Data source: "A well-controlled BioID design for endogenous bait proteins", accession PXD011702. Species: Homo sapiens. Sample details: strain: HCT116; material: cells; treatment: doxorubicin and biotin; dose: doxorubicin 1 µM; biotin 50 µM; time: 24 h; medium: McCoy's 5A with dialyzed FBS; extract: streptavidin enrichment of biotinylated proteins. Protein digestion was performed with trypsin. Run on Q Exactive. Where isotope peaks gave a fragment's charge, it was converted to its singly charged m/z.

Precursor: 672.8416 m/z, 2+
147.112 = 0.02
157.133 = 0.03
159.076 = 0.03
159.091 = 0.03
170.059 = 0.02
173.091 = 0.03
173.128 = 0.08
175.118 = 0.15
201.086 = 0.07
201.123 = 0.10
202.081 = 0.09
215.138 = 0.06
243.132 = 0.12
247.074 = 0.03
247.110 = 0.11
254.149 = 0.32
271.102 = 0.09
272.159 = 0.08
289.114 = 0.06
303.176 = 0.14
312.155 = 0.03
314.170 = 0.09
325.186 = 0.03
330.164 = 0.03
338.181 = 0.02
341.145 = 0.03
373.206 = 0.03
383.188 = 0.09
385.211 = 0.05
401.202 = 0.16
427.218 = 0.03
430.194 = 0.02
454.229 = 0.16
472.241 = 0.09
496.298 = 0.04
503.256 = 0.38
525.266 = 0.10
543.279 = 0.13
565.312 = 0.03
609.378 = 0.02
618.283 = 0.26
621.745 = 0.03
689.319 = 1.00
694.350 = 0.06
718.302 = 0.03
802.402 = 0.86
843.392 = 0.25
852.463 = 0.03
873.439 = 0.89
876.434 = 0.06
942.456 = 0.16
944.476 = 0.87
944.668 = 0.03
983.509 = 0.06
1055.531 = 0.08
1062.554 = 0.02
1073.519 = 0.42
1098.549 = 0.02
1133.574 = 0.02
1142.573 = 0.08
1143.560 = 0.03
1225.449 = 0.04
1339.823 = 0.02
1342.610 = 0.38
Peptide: ASLEAAIADAEQR
Est. probability: 0.99
Modifications: none | Molecular formula: C55H93N17O22 | Precursor error: +0.4 ppm | Organism: Homo sapiens | Stretches of unproven order: A1-S2, A10-E11
Annotated peaks:
689.319  y6+
873.439  y8+
944.476  y9+
802.402  y7+
1073.519  y10+
503.256  y4+
254.149  b3-H2O+
618.283  y5+
454.229  b5-H2O+
401.202  b4+
175.118  y1+
303.176  y2+
543.279  b6+
243.132  LE internal
525.266  b6-H2O+
201.123  SL internal
472.241  b5+
314.170  LEA internal
383.188  b4-H2O+
173.128  SL-CO internal
272.159  b3+
201.086  EA internal
215.138  LE-CO internal
373.206  a4+
330.164  SLE internal
173.091  EA-CO internal
159.076  b2+
312.155  SLE-H2O internal